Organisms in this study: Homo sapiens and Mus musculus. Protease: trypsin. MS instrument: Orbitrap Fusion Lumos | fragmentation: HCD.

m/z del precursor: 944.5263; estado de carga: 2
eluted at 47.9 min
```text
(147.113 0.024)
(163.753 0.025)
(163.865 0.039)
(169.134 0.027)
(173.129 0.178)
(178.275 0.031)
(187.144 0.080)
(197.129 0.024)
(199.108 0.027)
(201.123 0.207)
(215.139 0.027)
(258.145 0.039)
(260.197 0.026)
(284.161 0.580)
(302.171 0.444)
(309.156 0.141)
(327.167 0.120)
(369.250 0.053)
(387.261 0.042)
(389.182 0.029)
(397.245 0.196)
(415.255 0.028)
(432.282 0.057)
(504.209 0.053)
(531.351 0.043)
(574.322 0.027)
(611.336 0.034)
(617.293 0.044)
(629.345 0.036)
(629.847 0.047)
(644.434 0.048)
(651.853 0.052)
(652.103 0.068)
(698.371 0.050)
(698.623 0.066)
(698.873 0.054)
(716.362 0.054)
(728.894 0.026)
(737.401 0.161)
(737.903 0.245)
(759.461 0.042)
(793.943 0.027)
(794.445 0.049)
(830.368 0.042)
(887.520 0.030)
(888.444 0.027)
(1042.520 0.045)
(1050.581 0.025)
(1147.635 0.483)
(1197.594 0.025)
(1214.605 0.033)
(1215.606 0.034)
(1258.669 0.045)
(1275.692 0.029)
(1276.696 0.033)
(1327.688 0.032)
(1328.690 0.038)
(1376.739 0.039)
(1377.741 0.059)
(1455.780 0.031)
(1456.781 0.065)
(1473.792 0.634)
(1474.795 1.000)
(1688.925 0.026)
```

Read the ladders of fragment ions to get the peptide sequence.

With a charge of 2+, the precursor at m/z 944.5263 amounts to 1887.038 Da as a neutral molecule.

Here is the y series, read from the C-terminus and starting from water plus a proton (19.018):
y1 147.113: +128.095 = K
y2 260.197: +113.084 = L/I
y4 432.282: +172.085 = tentatively A + T, order unknown
y5 531.351: +99.069 = V
y6 644.434: +113.083 = L/I
y7 759.461: +115.027 = D
y8 887.520: +128.059 = Q
y9 1050.581: +163.061 = Y
y10 1147.635: +97.054 = P
y11 1275.692: +128.057 = Q
y12 1376.739: +101.047 = T
y13 1473.792: +97.053 = P
Spacing between the final y ion and MH+: 414.25 = an unresolved gap

Reading from the N-terminal end, the b series starts at a proton (1.007):
b2 201.123: +200.116 = tentatively L/I + S, or T + V, order unknown
b3 302.171: +101.048 = T
b4 415.255: +113.084 = L/I
b? 1456.781: +1041.526 = an unresolved gap

What the steps support is (200.116 Da)TLPTQPYQDLV(172.085 Da)LK; they leave the rest open. Leu and Ile weigh the same, so both are written L.

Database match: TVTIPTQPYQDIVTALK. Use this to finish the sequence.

200.116 = TV (calculated 200.116)
172.085 = TA (calculated 172.085)
Total: 1887.035 Da calculated, 1887.038 Da from the precursor.

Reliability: very high, 99%
Interpreted peaks:
147.113	y1
173.129	a2
187.144	int(TI-CO)
197.129	int(TI-H2O)
199.108	int(PT)
201.123	b2
215.139	int(TI)
260.197	y2
284.161	b3-H2O
302.171	b3
309.156	int(PTQ-H2O)
327.167	int(PTQ)
387.261	a4
389.182	int(QPY)
397.245	b4-H2O
415.255	b4
432.282	y4
504.209	int(PYQD)
531.351	y5
574.322	y10++
617.293	int(PYQDI)
629.345	y11-H2O++
629.847	y11-H2O++ isotope
644.434	y6
716.362	int(PYQDIV)
728.894	y13-NH3++
737.401	y13++
737.903	y13++ isotope
759.461	y7
793.943	y14++
794.445	y14++ isotope
887.520	y8
1050.581	y9
1147.635	y10
1258.669	y11-NH3
1275.692	y11
1276.696	y11 isotope
1376.739	y12
1377.741	y12 isotope
1455.780	y13-H2O
1456.781	b13
1473.792	y13
1474.795	y13 isotope